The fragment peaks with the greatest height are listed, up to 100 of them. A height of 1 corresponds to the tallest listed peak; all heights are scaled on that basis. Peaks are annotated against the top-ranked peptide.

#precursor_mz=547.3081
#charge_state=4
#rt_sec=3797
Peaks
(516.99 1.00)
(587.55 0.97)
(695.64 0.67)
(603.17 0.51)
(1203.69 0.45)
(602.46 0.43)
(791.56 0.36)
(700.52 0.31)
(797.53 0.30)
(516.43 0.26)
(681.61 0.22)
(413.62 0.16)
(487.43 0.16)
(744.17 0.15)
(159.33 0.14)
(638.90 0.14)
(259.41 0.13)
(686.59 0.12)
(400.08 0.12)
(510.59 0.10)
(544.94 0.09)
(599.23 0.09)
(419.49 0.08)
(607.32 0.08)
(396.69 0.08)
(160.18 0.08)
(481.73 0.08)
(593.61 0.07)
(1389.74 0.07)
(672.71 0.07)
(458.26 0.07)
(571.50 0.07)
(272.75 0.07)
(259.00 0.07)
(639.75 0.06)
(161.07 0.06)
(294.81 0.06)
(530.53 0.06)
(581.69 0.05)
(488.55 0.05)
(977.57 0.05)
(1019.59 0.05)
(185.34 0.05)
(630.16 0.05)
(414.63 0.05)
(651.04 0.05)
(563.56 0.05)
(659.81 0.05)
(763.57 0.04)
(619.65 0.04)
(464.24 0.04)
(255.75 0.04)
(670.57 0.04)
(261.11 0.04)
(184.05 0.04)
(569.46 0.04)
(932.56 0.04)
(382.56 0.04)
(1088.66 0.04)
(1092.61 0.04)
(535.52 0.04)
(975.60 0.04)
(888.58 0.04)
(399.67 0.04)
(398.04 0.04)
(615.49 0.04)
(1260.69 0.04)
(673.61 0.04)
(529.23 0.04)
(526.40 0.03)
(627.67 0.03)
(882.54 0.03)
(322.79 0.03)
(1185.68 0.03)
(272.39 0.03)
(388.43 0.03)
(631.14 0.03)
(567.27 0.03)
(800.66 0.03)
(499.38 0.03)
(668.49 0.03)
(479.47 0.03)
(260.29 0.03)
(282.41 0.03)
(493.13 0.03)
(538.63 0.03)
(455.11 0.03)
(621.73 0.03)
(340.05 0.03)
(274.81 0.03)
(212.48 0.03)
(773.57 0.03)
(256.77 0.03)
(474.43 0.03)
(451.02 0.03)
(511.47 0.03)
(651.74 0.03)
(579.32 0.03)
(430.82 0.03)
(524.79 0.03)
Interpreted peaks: y2 +PR at 272.39 | y3 +F at 419.49 | y4 +P at 516.43 | y5 +A at 587.55 | y6 +I at 700.52 | y7 +P at 797.53 | b2 +AI at 185.34 | b5 +HKL at 563.56 | b7 +DI at 791.56 | b8 +P at 888.58 | b9 +S at 975.60 | b10 +L at 1088.66 | b10(2+) at 544.94 | b11 +D at 1203.69 | b11(2+) at 602.46 | b12(2+) +W at 695.64 | b13(2+) +P at 744.17 | b14(2+) +I at 800.66 | y4-NH3 at 499.38 | y5-H2O at 569.46 | b7-H2O at 773.57 | b12-H2O(2+) at 686.59 | Imm-W at 159.33
Candidates, best first: {"AIHKLDIPSLDWPIAPFPR": "very strong, 99%"}
Share of listed intensity explained: 46%
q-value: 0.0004
Species: Pogona vitticeps

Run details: Organism(s): Pogona vitticeps. Enzymatic digestion was performed using trypsin. Spectra were acquired on Orbitrap Fusion Lumos. Fragments were measured at unit resolution, so match them within 0.5 m/z.